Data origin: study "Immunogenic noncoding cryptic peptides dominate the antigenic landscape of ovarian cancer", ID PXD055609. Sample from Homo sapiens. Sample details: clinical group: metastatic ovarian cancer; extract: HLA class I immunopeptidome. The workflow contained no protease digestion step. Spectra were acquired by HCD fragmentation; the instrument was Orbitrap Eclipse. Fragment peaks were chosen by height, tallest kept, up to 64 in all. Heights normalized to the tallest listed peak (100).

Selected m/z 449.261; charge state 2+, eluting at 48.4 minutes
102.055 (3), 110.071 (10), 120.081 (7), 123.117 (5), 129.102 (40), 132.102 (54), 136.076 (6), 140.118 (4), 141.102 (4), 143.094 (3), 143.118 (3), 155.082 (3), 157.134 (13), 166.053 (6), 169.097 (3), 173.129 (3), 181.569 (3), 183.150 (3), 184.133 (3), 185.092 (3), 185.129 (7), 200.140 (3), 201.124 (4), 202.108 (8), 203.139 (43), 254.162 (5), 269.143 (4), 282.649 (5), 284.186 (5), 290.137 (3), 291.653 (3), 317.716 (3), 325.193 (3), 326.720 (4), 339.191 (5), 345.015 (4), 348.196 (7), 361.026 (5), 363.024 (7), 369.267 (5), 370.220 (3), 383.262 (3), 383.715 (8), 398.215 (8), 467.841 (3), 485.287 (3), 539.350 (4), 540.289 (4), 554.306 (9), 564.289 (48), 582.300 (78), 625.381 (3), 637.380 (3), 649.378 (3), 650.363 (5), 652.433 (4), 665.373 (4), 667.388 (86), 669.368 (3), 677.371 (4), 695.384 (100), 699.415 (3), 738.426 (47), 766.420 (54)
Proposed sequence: RPGSPSLAL
Confidence: confident, 99%
Next best: none close
Modifications: none | Formula: C39H68N12O12 | Monoisotopic mass: 896.5080 Da | Share of listed intensity explained: 73% | Cleavages seen: 5 of 8 | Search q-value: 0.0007 | From protein: Laminin subunit alpha-5 (LAMA5, O15230) | Protein positions: 3386-3394 | Taxon: Homo sapiens
Assigned peaks:
132.10,y1
203.14,y2
254.16,b2
398.22,b4
582.30,b6
291.65,b6 2+
695.38,b7
348.20,b7 2+
766.42,b8
383.72,b8 2+
185.13,y2-H2O
564.29,b6-H2O
282.65,b6-H2O 2+
677.37,b7-H2O
339.19,b7-H2O 2+
370.22,a4
554.31,a6
667.39,a7
738.43,a8
155.08,internal PG
173.13,internal SL-CO
185.09,internal SP
201.12,internal SL